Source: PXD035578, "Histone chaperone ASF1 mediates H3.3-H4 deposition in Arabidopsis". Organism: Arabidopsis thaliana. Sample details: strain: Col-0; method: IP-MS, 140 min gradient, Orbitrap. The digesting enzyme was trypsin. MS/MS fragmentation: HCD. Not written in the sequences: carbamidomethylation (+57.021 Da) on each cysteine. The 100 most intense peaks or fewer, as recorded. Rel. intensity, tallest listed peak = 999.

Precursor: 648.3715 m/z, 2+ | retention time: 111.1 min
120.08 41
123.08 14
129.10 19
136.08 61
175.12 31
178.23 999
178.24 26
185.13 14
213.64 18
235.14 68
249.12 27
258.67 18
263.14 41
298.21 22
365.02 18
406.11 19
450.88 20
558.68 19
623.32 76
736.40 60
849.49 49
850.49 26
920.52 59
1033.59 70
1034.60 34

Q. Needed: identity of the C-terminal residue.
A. R, arginine.

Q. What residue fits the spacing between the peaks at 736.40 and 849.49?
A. The spacing of 113.09 matches leucine or isoleucine (L/I), whose residue mass is 113.08.

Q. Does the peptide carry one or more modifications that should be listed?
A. None.

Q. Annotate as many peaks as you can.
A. 136.08 immonium Y, 175.12 y(1), 235.14 a(2), 263.14 b(2), 298.21 int LAL, 623.32 y(5), 736.40 y(6), 849.49 y(7), 850.49 y(7)+i, 920.52 y(8), 1033.59 y(9), 1034.60 y(9)+i

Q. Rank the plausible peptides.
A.
#1 VYLALLGVYER (0.99)

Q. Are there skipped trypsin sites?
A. None.